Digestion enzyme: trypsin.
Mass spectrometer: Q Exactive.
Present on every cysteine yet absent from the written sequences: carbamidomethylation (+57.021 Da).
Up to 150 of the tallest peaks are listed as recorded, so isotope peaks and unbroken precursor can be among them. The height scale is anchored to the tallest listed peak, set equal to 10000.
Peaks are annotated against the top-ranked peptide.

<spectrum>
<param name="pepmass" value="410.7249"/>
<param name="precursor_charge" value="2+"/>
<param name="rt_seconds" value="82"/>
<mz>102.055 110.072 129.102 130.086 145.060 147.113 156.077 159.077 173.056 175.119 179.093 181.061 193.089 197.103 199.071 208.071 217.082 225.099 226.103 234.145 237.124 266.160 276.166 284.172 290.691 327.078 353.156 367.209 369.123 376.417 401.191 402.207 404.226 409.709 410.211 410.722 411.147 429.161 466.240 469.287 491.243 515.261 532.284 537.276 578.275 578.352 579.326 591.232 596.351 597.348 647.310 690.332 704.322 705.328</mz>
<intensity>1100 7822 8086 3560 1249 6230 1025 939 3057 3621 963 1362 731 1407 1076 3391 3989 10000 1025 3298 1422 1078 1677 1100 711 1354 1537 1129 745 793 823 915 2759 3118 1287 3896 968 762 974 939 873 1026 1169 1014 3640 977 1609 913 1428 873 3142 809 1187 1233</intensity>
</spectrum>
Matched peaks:
- 147.113: y1 +K
- 284.172: y2 +H
- 596.351: y5 +QLA
- 367.209: y6^2 +H
- 225.099: b2 +SH
- 353.156: b3 +Q
- 466.240: b4 +L
- 537.276: b5 +A
- 129.102: y1-H2O
- 130.086: y1-NH3
- 266.160: y2-H2O
- 579.326: y5-NH3
- 197.103: a2
- 410.722: p^2
- 110.072: imm(H)
- 226.103: b2 13C
Match: SHQLAHK (confidence 98%)
Formula: C35H57N13O10
Calculated mass: 819.4351 Da
Explained intensity: 46%
Cleavages seen: 6 of 6
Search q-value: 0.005
Neutral mass: 819.435 Da
Order not fixed by the main ion series: none